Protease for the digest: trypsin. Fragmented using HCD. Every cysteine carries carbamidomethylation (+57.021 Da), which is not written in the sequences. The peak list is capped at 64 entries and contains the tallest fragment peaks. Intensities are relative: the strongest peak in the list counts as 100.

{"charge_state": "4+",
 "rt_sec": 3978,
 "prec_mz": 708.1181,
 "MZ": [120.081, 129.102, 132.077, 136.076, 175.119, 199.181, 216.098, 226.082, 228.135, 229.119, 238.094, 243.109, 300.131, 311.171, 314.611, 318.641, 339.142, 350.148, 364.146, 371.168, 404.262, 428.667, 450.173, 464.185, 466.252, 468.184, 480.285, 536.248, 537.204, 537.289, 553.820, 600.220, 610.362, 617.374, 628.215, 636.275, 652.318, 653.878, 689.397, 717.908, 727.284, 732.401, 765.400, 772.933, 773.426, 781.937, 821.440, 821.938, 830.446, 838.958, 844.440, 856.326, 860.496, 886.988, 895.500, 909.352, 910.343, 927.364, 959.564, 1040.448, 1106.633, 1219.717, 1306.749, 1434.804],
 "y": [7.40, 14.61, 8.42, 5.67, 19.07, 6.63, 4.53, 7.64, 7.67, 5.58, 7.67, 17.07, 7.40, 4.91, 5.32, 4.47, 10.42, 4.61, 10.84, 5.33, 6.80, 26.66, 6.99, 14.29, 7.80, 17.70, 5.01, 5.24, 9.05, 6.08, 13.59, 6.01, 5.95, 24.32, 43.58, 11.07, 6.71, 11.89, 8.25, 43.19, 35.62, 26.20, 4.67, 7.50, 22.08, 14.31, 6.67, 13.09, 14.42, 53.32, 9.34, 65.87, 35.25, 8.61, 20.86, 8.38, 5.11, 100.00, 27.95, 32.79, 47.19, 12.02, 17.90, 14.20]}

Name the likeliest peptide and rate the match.
* (carb)-GHTECVEALINQGASIFVKDNVTKR | 0.99

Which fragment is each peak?
175.119: y1, 404.262: y3, 617.374: y5, 732.401: y6, 860.496: y7, 959.564: y8, 480.285: y8^2, 1106.633: y9, 553.820: y9^2, 1219.717: y10, 610.362: y10^2, 1306.749: y11, 653.878: y11^2, 689.397: y12^2, 1434.804: y13, 717.908: y13^2, 781.937: y14^2, 838.958: y15^2, 895.500: y16^2, 238.094: b2, 339.142: b3, 468.184: b4, 628.215: b5, 314.611: b5^2, 727.284: b6, 364.146: b6^2, 856.326: b7, 428.667: b7^2, 927.364: b8, 464.185: b8^2, 1040.448: b9, 772.933: y14-18^2, 773.426: y14-17^2, 830.446: y15-17^2, 886.988: y16-17^2, 450.173: b4-18, 909.352: b8-18, 600.220: a5, 216.098: internal GAS, 228.135: internal IN, 229.119: internal VE, 243.109: internal NQ, 300.131: internal NQG, 371.168: internal NQGA, 120.081: imm. F

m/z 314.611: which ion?
m/z 314.611: b5^2, the first 5 residues (GHTEC), charge 2+.